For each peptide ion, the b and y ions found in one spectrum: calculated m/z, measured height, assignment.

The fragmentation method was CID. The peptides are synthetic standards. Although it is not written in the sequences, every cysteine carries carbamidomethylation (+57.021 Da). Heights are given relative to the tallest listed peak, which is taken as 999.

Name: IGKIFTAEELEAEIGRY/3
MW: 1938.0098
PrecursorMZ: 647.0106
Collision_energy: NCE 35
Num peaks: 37
299.2078 20 b(3)
338.1823 60 y(2)
354.6874 20 y(6)^2
395.2037 500 y(3)
412.2918 30 b(4)
419.2087 10 y(7)^2
430.7475 10 b(8)^2
475.7507 50 y(8)^2
495.2687 40 b(9)^2
508.2878 310 y(4)
540.2720 20 y(9)^2
551.8108 150 b(10)^2
559.3602 90 b(5)
604.7933 30 y(10)^2
616.3321 380 b(11)^2
637.3304 250 y(5)
640.3119 10 y(11)^2
651.8506 20 b(12)^2
660.4079 50 b(6)
690.8357 40 y(12)^2
708.3675 360 y(6)
716.3719 400 b(13)^2
731.4450 40 b(7)
764.3699 80 y(13)^2
772.9139 410 b(14)^2
801.4247 110 b(15)^2
820.9119 10 y(14)^2
837.4101 190 y(7)
860.4876 40 b(8)
879.4753 999 b(16)^2
884.9594 30 y(15)^2
913.4702 20 y(16)^2
950.4942 30 y(8)
989.5302 80 b(9)
1079.5367 20 y(9)
1102.6143 40 b(10)
1231.6569 20 b(11)

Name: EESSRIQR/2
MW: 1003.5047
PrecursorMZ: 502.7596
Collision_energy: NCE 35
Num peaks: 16
175.1190 260 y(1)
259.0925 20 b(2)
286.6850 10 y(4)^2
303.1775 190 y(2)
330.2010 40 y(5)^2
373.7170 999 y(6)^2
415.7038 30 b(7)^2
416.2616 260 y(3)
433.1565 40 b(4)
438.2383 939 y(7)^2
572.3627 60 y(4)
589.2576 120 b(5)
659.3947 20 y(5)
702.3417 50 b(6)
746.4268 20 y(6)
830.4003 260 b(7)

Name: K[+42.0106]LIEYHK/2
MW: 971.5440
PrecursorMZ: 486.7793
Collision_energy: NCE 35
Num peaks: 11
147.1128 80 y(1)
284.1969 440 b(2)
397.2809 270 b(3)
401.7265 10 y(6)^2
413.7265 50 b(6)^2
447.2350 200 y(3)
526.3235 90 b(4)
576.2776 360 y(4)
689.3868 999 b(5)
802.4457 90 y(6)
826.4457 250 b(6)

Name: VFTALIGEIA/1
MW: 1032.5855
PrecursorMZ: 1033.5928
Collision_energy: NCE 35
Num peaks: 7
502.2871 20 y(5)
532.3130 30 b(5)
615.3712 10 y(6)
645.3970 120 b(6)
702.4185 30 b(7)
831.4611 529 b(8)
944.5452 999 b(9)

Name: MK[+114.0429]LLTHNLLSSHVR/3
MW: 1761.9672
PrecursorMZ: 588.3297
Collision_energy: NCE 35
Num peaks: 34
175.1190 53 y(1)
244.1385 32 b(3)^2
274.1874 85 y(2)
293.1588 43 y(5)^2
300.6805 21 b(4)^2
349.7008 43 y(6)^2
351.2044 11 b(5)^2
374.1856 234 b(2)
406.2429 32 y(7)^2
411.2463 170 y(3)
419.7338 117 b(6)^2
463.2643 117 y(8)^2
476.7553 606 b(7)^2
487.2697 223 b(3)
498.2783 213 y(4)
531.7938 383 y(9)^2
533.2973 935 b(8)^2
582.3176 149 y(10)^2
585.3104 11 y(5)
600.3538 117 b(4)
633.3553 106 b(10)^2
638.8597 191 y(11)^2
676.8714 32 b(11)^2
695.4017 999 y(12)^2
698.3944 723 y(6)
701.4014 64 b(5)
745.4008 117 b(12)^2
794.9351 96 b(13)^2
811.4785 181 y(7)
816.4706 319 y(13)^2
838.4604 117 b(6)
925.5214 117 y(8)
952.5033 32 b(7)
1065.5874 43 b(8)

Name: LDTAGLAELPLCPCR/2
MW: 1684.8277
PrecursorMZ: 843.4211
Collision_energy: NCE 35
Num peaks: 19
432.2024 180 y(3)
458.2245 20 b(5)
571.3086 70 b(6)
592.2330 100 y(4)
642.3457 80 b(7)
643.3232 20 y(11)^2
705.3171 20 y(5)
729.3656 30 y(13)^2
771.3883 180 b(8)
802.3698 999 y(6)
884.4724 420 b(9)
915.4539 290 y(7)
1044.4965 250 y(8)
1094.6093 60 b(11)
1115.5336 260 y(9)
1228.6177 20 y(10)
1254.6399 130 b(12)
1285.6392 40 y(11)
1511.7233 10 b(14)

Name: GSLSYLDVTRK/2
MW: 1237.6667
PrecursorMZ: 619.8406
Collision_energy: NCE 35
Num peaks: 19
258.1448 30 b(3)
303.2139 70 y(2)
345.1768 100 b(4)
366.2242 40 y(6)^2
404.2616 230 y(3)
447.7558 140 y(7)^2
491.2718 629 y(8)^2
503.3300 849 y(4)
508.2402 60 b(5)
547.8138 490 y(9)^2
591.3299 100 y(10)^2
731.4410 999 y(6)
736.3512 120 b(7)
835.4196 60 b(8)
894.5043 549 y(7)
936.4673 10 b(9)
981.5364 420 y(8)
1092.5684 130 b(10)
1094.6205 30 y(9)

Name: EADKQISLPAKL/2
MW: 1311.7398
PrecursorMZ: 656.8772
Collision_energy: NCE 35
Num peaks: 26
260.1969 200 y(2)
316.1139 30 b(3)
331.2340 50 y(3)
371.2471 10 y(7)^2
428.2867 999 y(4)
443.2375 20 b(8)^2
444.2089 60 b(4)
491.7638 30 b(9)^2
499.3239 330 y(9)^2
527.2824 30 b(10)^2
541.3708 200 y(5)
556.8373 150 y(10)^2
572.2675 140 b(5)
591.3299 80 b(11)^2
592.3559 230 y(11)^2
628.4028 460 y(6)
685.3515 350 b(6)
741.4869 270 y(7)
772.3835 120 b(7)
869.5455 280 y(8)
885.4677 430 b(8)
982.5204 30 b(9)
997.6404 40 y(9)
1053.5575 190 b(10)
1112.6674 20 y(10)
1181.6525 20 b(11)

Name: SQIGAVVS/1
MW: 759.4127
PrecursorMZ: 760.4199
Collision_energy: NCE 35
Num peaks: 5
432.2453 10 y(5)
457.2405 80 b(5)
545.3293 100 y(6)
556.3090 549 b(6)
655.3774 999 b(7)